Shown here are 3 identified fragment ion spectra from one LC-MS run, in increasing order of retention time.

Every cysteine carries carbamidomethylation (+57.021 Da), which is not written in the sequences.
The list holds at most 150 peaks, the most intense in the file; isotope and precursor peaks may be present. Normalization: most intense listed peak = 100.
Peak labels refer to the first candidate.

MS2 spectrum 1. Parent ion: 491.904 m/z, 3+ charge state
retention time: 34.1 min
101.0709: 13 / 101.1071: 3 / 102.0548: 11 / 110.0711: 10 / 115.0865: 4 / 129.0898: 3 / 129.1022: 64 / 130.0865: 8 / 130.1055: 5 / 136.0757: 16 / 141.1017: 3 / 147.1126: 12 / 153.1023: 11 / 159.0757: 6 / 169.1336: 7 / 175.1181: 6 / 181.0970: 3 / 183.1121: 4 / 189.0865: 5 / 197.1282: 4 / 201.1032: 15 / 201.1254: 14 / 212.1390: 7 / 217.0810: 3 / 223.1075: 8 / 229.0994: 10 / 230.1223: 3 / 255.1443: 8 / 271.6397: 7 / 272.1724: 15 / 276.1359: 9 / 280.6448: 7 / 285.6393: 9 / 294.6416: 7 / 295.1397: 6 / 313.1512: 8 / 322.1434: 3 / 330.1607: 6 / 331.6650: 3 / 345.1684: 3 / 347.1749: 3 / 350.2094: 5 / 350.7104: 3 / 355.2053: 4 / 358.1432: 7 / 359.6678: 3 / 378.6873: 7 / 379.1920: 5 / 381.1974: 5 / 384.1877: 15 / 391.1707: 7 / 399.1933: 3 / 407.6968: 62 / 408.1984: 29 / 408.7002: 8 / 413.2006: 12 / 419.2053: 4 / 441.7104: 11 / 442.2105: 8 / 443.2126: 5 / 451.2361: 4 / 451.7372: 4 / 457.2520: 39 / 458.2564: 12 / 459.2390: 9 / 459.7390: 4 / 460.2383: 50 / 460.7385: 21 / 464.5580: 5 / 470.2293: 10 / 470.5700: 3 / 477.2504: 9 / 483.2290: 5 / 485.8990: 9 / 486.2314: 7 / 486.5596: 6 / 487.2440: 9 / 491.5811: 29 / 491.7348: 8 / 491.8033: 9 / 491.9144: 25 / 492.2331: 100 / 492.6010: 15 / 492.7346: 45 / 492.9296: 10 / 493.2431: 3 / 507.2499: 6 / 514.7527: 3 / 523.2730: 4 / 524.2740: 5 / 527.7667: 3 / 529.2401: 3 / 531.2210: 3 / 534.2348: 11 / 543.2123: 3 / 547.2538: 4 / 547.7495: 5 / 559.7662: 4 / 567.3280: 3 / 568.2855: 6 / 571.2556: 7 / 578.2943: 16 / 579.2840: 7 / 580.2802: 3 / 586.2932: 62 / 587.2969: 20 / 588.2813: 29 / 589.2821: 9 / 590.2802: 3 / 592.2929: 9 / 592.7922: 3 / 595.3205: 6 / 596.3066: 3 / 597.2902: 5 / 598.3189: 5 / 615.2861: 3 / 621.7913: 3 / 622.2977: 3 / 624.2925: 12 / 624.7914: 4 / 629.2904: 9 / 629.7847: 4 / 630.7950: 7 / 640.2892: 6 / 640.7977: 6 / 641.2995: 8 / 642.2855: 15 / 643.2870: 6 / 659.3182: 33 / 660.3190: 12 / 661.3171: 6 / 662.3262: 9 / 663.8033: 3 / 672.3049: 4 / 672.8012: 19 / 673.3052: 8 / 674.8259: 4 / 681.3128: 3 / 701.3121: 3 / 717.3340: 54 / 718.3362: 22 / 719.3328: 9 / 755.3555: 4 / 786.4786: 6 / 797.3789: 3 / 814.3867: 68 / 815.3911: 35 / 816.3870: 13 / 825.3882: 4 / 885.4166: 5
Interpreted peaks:
* 175.1181 = y1 +R
* 272.1724 = y2 +P
* 457.2520 = y4 +GQ
* 586.2932 = y5 +E
* 717.3340 = y6 +M
* 814.3867 = y7 +P
* 407.6968 = y7 2+
* 885.4166 = y8 +A
* 507.2499 = y9 2+ +Q
* 672.8012 = y12 2+ +M(+15.99)PS
* 276.1359 = b2 +KM(+15.99)
* 588.2813 = b5 +PSQ
* 294.6416 = b5 2+
* 659.3182 = b6 +A
* 330.1607 = b6 2+
* 378.6873 = b7 2+ +P
* 255.1443 = y2-NH3
* 568.2855 = y5-H2O
* 663.8033 = y12-H2O 2+
* 212.1390 = b2-CH4SO
* 571.2556 = b5-NH3
* 285.6393 = b5-H2O 2+
* 595.3205 = b6-CH4SO
* 641.2995 = b6-H2O
* 642.2855 = b6-NH3
* 640.7977 = b12-H2O 2+
* 101.1071 = a1
* 485.8990 = precursor-NH3 3+
* 201.1032 = PM-CO internal
* 229.0994 = PM internal
* 295.1397 = PSQ-H2O internal
* 313.1512 = PSQ internal
* 358.1432 = PME internal
* 384.1877 = PSQA internal
* 101.0709 = immonium Q
* 102.0548 = immonium E
* 379.1920 = b7 2+ iso1
* 408.1984 = y7 2+ iso1
* 408.7002 = y7 2+ iso2
* 458.2564 = y4 iso1
* 486.2314 = precursor-NH3 3+ iso1
* 587.2969 = y5 iso1
* 589.2821 = b5 iso1
* 590.2802 = b5 iso2
* 643.2870 = b6-NH3 iso1
* 660.3190 = b6 iso1
* 661.3171 = b6 iso2
* 673.3052 = y12 2+ iso1
* 718.3362 = y6 iso1
* 815.3911 = y7 iso1
* 816.3870 = y7 iso2
Peptide: KM(+15.99)PSQAPMEGQPR picked at isotope +1
Confidence in the match: confident
Alternatives: -
Precursor neutral mass: 1472.690 Da (M+1 peak)

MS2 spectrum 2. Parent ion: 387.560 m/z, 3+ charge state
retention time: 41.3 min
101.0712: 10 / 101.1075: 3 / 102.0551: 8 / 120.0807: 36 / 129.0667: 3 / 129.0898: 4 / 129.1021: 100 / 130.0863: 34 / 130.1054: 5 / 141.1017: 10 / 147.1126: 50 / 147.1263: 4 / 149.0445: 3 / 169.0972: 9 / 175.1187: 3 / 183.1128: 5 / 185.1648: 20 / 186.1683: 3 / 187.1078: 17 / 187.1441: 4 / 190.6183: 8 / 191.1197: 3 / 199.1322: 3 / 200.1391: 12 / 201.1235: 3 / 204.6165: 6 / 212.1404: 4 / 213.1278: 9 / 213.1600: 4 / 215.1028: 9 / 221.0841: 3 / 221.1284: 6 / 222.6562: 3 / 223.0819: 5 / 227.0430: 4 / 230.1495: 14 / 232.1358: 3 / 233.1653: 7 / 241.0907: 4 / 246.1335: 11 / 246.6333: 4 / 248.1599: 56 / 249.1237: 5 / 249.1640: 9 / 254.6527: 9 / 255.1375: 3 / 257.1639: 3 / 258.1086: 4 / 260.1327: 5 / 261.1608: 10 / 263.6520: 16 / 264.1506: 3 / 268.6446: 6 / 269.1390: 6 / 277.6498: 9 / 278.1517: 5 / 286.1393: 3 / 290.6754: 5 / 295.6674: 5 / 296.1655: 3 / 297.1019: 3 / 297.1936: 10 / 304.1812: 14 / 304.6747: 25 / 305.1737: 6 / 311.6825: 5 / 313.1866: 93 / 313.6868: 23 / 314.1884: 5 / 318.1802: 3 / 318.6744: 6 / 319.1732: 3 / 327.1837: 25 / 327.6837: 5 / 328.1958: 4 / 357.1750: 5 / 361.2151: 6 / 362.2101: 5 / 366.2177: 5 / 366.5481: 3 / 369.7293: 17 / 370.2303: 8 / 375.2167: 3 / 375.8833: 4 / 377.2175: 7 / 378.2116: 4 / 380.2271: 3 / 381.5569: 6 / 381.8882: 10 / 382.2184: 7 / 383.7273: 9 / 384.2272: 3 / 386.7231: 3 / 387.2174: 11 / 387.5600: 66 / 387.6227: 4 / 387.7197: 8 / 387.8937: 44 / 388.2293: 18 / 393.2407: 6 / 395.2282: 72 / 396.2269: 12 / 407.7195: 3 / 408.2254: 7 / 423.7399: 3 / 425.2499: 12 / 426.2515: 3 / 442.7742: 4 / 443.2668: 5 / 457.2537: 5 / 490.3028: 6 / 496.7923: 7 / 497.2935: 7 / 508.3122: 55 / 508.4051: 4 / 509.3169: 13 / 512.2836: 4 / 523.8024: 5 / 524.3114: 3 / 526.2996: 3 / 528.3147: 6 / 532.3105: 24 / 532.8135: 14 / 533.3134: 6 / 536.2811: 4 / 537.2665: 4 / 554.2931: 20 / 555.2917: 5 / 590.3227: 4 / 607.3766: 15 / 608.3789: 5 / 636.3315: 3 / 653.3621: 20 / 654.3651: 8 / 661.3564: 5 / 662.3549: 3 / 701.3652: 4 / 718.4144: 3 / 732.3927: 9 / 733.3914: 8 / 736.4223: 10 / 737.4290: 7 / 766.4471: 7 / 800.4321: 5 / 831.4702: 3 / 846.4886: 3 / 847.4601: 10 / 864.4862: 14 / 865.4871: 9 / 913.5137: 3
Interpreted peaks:
* 147.1126 = y1 +K
* 248.1599 = y2 +T
* 395.2282 = y3 +F
* 508.3122 = y4 +I
* 607.3766 = y5 +V
* 736.4223 = y6 +E
* 864.4862 = y7 +Q
* 496.7923 = y8 2+ +K
* 532.3105 = y9 2+ +A
* 169.0972 = b2 +PA
* 297.1936 = b3 +K
* 425.2499 = b4 +Q
* 213.1278 = b4 2+
* 554.2931 = b5 +E
* 277.6498 = b5 2+
* 653.3621 = b6 +V
* 327.1837 = b6 2+
* 766.4471 = b7 +I
* 383.7273 = b7 2+
* 913.5137 = b8 +F
* 129.1021 = y1-H2O
* 130.0863 = y1-NH3
* 230.1495 = y2-H2O
* 377.2175 = y3-H2O
* 490.3028 = y4-H2O
* 718.4144 = y6-H2O
* 847.4601 = y7-NH3
* 423.7399 = y7-H2O 2+
* 523.8024 = y9-NH3 2+
* 408.2254 = b4-NH3
* 204.6165 = b4-NH3 2+
* 536.2811 = b5-H2O
* 537.2665 = b5-NH3
* 268.6446 = b5-H2O 2+
* 269.1390 = b5-NH3 2+
* 636.3315 = b6-NH3
* 318.1802 = b6-H2O 2+
* 318.6744 = b6-NH3 2+
* 375.2167 = b7-NH3 2+
* 141.1017 = a2
* 526.2996 = a5
* 381.5569 = precursor-H2O 3+
* 381.8882 = precursor-NH3 3+
* 387.5600 = precursor 3+
* 185.1648 = VI-CO internal
* 200.1391 = AK internal
* 213.1600 = VI internal
* 221.1284 = FT-CO internal
* 233.1653 = IF-CO internal
* 249.1237 = FT internal
* 258.1086 = QE internal
* 261.1608 = IF internal
* 328.1958 = AKQ internal
* 357.1750 = QEV internal
* 101.0712 = immonium Q
* 101.1075 = immonium K
* 102.0551 = immonium E
* 120.0807 = immonium F
* 130.1054 = y1-H2O iso1
* 186.1683 = VI-CO internal iso1
* 249.1640 = y2 iso1
* 278.1517 = b5 2+ iso1
* 319.1732 = b6-NH3 2+ iso1
* 327.6837 = b6 2+ iso1
* 384.2272 = b7 2+ iso1
* 387.8937 = precursor 3+ iso1
* 388.2293 = precursor 3+ iso2
* 426.2515 = b4 iso1
* 497.2935 = y8 2+ iso1
* 509.3169 = y4 iso1
* 532.8135 = y9 2+ iso1
* 533.3134 = y9 2+ iso2
* 555.2917 = b5 iso1
* 608.3789 = y5 iso1
* 654.3651 = b6 iso1
* 737.4290 = y6 iso1
* 865.4871 = y7 iso1
Peptide: PAKQEVIFTK
Confidence in the match: confident
Alternatives: -
Precursor neutral mass: 1159.658 Da

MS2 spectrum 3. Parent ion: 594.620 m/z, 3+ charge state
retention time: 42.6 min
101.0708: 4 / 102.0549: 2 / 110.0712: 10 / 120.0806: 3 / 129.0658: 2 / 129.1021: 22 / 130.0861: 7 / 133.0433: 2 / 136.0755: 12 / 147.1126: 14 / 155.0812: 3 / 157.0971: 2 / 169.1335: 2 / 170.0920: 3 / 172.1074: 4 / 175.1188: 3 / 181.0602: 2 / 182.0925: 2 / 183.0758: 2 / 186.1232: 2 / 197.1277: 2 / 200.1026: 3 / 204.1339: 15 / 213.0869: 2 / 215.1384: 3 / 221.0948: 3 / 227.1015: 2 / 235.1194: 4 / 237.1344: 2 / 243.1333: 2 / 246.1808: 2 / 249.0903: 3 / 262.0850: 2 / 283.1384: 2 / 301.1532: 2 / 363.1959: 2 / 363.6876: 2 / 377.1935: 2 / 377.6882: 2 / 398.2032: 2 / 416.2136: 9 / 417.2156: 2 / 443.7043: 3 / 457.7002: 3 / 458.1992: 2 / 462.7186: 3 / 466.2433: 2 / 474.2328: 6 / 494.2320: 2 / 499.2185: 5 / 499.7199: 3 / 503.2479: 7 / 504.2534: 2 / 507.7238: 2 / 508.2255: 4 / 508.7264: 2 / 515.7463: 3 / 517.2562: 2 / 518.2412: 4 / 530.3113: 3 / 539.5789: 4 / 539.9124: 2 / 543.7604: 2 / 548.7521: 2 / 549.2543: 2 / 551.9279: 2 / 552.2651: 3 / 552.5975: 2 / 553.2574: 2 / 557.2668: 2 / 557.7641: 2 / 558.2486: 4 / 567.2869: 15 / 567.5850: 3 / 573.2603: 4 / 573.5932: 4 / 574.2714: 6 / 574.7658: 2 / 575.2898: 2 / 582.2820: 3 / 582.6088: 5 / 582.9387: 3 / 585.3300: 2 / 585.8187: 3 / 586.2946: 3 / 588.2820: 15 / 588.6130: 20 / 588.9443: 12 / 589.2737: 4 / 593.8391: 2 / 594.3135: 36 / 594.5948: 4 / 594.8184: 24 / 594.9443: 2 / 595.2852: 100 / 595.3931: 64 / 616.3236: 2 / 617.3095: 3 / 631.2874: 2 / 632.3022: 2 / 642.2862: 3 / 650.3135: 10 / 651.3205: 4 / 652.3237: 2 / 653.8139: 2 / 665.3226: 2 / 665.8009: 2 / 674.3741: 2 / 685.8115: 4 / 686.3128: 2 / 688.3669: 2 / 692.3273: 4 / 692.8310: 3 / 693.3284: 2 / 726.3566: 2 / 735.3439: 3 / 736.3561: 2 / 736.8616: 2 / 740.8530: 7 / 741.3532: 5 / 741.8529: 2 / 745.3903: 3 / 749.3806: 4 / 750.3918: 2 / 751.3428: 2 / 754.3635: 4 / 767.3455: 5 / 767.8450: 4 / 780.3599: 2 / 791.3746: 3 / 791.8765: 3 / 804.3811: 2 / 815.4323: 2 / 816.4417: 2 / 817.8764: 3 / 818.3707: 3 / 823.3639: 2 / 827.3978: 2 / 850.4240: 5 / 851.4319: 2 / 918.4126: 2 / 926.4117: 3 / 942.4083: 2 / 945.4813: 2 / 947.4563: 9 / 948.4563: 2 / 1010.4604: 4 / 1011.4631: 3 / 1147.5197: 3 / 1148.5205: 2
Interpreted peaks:
* 147.1126 = y1 +K
* 204.1339 = y2 +G
* 416.2136 = y4 +PD
* 503.2479 = y5 +S
* 650.3135 = y6 +F
* 749.3806 = y7 +V
* 850.4240 = y8 +T
* 1010.4604 = y9 +C
* 1147.5197 = y10 +H
* 692.3273 = y12 2+ +HV
* 740.8530 = y13 2+ +P
* 791.3746 = y14 2+ +T
* 200.1026 = b2 +QA
* 301.1532 = b3 +T
* 398.2032 = b4 +P
* 817.8764 = b15 2+
* 129.1021 = y1-H2O
* 130.0861 = y1-NH3
* 186.1232 = y2-H2O
* 632.3022 = y6-H2O
* 182.0925 = b2-H2O
* 183.0758 = b2-NH3
* 283.1384 = b3-H2O
* 517.2562 = b5-H2O
* 616.3236 = b6-H2O
* 617.3095 = b6-NH3
* 754.3635 = b7-NH3
* 377.1935 = b7-H2O 2+
* 377.6882 = b7-NH3 2+
* 457.7002 = b8-NH3 2+
* 508.2255 = b9-NH3 2+
* 557.2668 = b10-H2O 2+
* 631.2874 = b11-NH3 2+
* 780.3599 = b14-H2O 2+
* 101.0708 = a1
* 172.1074 = a2
* 588.2820 = precursor-H2O 3+
* 588.6130 = precursor-NH3 3+
* 213.0869 = PD internal
* 235.1194 = PH internal
* 237.1344 = HV internal
* 262.0850 = CT internal
* 110.0712 = immonium H
* 120.0806 = immonium F
* 133.0433 = immonium C(cam)
* 417.2156 = y4 iso1
* 458.1992 = b8-NH3 2+ iso1
* 504.2534 = y5 iso1
* 508.7264 = b9-NH3 2+ iso1
* 557.7641 = b10-H2O 2+ iso1
* 588.9443 = precursor-NH3 3+ iso1
* 589.2737 = precursor-NH3 3+ iso2
* 651.3205 = y6 iso1
* 652.3237 = y6 iso2
* 692.8310 = y12 2+ iso1
* 693.3284 = y12 2+ iso2
* 741.3532 = y13 2+ iso1
* 741.8529 = y13 2+ iso2
* 791.8765 = y14 2+ iso1
* 818.3707 = b15 2+ iso1
* 851.4319 = y8 iso1
* 1011.4631 = y9 iso1
* 1148.5205 = y10 iso1
Peptide: QATPHVHCTVFSPDGK picked at isotope +1
Confidence in the match: confident
Alternatives: -
Precursor neutral mass: 1780.838 Da (M+1 peak)

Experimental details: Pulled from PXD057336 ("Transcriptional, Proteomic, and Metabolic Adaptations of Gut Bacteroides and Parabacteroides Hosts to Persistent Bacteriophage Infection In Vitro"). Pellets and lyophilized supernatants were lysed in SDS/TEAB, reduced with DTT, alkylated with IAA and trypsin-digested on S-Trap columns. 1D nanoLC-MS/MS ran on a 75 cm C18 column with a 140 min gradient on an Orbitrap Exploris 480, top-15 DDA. enzyme=trypsin. Instrument and fragmentation method: Orbitrap Exploris 480, HCD.